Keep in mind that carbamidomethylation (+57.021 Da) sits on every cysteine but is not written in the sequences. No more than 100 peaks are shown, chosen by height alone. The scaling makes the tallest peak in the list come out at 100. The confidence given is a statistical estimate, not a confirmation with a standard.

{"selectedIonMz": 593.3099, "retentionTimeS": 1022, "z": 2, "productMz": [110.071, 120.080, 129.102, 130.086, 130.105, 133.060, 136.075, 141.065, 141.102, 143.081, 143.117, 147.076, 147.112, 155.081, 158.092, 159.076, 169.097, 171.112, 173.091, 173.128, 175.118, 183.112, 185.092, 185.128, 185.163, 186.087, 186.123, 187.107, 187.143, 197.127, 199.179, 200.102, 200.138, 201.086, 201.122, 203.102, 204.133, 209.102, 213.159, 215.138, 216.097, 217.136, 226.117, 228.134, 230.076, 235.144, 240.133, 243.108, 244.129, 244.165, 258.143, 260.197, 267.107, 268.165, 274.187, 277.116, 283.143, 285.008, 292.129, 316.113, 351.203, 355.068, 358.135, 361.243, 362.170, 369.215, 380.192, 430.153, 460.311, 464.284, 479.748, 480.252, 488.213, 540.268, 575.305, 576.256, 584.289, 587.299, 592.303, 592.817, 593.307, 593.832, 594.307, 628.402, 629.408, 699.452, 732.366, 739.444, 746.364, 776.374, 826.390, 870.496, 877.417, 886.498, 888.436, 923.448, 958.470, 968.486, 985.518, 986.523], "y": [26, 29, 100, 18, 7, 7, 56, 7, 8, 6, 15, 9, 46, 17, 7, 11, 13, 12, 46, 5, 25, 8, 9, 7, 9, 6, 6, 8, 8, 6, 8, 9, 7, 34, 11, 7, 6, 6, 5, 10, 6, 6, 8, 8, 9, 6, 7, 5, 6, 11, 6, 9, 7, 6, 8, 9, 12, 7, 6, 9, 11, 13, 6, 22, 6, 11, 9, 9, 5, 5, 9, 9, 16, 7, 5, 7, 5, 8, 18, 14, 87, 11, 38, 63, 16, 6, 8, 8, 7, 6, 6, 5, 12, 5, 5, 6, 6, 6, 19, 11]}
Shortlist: {"AEDNQPAVTIK": "99%"}
Mods: none
Molecular formula: C50H84N14O19
Theoretical neutral mass: 1184.6037 Da
Mass error: +1.3 ppm
Intensity explained: 40%
Backbone bonds with an ion: 8 of 10
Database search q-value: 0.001
Neutral mass: 1184.605 Da
Order not fixed by the main ion series: A1-E2, P6-A7
Matched peaks: 129.102 y1-H2O, 130.086 y1-NH3, 130.105 y1-H2O M+1, 147.112 y1, 173.091 a2, 201.086 b2, 260.197 y2, 268.165 int(PAV), 316.113 b3, 358.135 int(DNQ), 361.243 y3, 369.215 int(PAVT), 430.153 b4, 460.311 y4, 593.307 p++, 628.402 y6, 629.408 y6 M+1, 870.496 y8, 985.518 y9, 986.523 y9 M+1

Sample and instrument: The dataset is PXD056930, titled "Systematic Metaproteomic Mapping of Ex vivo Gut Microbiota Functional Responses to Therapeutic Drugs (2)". Sample details: organism: human gut metagenome; material: feces (ex vivo cultured gut microbiota). Protein digestion was performed with trypsin. The spectra come from Orbitrap Exploris 480, and fragmentation was by HCD.